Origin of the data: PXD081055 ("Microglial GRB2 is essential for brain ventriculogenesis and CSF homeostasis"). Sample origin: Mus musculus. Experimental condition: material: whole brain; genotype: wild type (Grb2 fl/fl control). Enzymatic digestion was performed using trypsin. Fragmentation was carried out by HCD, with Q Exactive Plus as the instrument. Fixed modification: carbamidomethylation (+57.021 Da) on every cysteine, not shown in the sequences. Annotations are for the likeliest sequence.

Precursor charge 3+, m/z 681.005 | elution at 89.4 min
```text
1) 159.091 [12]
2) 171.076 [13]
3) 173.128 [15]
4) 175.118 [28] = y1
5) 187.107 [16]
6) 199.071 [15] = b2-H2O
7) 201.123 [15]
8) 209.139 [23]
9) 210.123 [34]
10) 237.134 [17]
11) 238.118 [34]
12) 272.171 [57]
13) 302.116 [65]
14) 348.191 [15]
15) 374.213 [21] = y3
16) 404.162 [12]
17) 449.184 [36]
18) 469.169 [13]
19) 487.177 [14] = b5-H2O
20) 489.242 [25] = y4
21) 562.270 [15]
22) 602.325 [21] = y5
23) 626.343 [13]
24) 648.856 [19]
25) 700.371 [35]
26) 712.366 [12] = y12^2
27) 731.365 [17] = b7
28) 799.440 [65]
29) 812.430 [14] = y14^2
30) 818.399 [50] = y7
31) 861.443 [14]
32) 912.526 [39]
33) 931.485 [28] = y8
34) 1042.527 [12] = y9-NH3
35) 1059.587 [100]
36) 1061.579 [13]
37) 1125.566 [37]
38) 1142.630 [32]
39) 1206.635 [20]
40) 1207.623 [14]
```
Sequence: ESSNSLLNHQLSEIDQAR - confident
Modified residues: none
Chemical formula: C83H137N27O33
Monoisotopic mass: 2039.9872 Da
Intensity explained: 25%
Organism: Mus musculus
Order not shown by the fragments: E1-N4, S5-L6, N8-Q10, S12-E13, Q16-A17